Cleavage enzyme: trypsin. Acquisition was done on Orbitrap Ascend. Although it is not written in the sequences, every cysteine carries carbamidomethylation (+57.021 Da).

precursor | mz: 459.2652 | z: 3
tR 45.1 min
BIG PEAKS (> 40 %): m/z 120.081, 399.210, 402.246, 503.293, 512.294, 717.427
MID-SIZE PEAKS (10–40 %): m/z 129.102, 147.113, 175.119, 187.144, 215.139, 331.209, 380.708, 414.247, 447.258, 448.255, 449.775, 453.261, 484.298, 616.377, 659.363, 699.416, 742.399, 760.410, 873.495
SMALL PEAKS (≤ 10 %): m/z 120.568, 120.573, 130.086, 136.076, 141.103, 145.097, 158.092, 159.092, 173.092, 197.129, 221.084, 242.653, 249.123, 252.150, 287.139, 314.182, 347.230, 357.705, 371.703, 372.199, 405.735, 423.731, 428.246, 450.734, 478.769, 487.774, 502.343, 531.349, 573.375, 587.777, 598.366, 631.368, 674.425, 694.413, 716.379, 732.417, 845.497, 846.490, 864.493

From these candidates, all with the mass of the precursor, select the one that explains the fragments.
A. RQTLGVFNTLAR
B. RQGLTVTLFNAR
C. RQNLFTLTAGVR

The answer is C. Tally of matched b and y ions: 1 for A, 1 for B and 15 for C.

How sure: 0.99
Peak assignments: {"y(1)": 175.119, "y(3)": 331.209, "y(4)": 402.246, "y(5)": 503.293, "y(5)^2+": 252.150, "y(6)": 616.377, "y(7)": 717.427, "y(8)": 864.493, "b(3)": 399.210, "b(4)": 512.294, "b(5)": 659.363, "b(6)": 760.410, "b(6)^2+": 380.708, "b(7)": 873.495, "b(8)^2+": 487.774, "y(1)-NH3": 158.092, "y(3)-NH3": 314.182, "y(6)-H2O": 598.366, "y(7)-H2O": 699.416, "y(8)-H2O": 846.490, "b(6)-H2O": 742.399, "b(6)-H2O^2+": 371.703, "b(6)-NH3^2+": 372.199, "b(7)-H2O^2+": 428.246, "b(8)-H2O^2+": 478.769, "a(4)": 484.298, "a(5)": 631.368, "a(6)": 732.417, "a(7)": 845.497, "precursor-H2O^3+": 453.261, "int TA-CO": 145.097, "int TA": 173.092, "int TL-CO": 187.144, "int TL-H2O": 197.129, "int TL": 215.139, "int FT": 249.123, "imm F": 120.081}